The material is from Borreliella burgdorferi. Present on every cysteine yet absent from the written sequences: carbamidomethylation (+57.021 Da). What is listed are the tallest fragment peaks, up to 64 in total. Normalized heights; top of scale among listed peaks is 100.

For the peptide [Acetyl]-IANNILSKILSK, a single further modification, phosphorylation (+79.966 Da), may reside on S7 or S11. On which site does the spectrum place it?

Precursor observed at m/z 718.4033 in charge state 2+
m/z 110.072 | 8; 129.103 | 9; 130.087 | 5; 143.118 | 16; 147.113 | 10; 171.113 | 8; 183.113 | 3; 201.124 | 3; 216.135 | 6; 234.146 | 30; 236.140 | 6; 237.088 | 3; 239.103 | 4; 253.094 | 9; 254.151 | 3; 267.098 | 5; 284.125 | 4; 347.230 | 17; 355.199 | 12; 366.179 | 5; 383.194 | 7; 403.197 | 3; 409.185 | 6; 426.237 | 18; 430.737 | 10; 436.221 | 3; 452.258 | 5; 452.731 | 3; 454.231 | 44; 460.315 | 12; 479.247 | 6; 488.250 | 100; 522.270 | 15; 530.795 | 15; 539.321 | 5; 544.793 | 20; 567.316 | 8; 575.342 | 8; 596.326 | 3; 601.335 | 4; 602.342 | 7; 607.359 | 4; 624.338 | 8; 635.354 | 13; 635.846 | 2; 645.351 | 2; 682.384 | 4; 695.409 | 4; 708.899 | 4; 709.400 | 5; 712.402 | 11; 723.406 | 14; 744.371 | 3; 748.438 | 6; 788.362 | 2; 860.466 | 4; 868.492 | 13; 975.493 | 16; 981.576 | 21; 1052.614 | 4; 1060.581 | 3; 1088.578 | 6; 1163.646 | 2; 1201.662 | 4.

S7 carries the modification: [Acetyl]-IANNILS[Phospho]KILSK. The signal assigned to y2 at 234.146, y3 at 347.230 and y4 at 460.315 is compatible with S7 and not with S11.

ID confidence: very strong
Peak labels:
| m/z | ion |
|---|---|
| 129.103 | y1-H2O |
| 130.087 | y1-NH3 |
| 147.113 | y1 |
| 216.135 | y2-H2O |
| 234.146 | y2 |
| 347.230 | y3 |
| 409.185 | int(LS[Phospho]K) |
| 426.237 | y7-NH3^2 |
| 460.315 | y4 |
| 522.270 | int(ILS[Phospho]K) |
| 596.326 | y10-H2O^2 |
| 645.351 | b11^2 |
| 709.400 | prec-H2O^2 |
| 868.492 | y7 |
| 981.576 | y8 |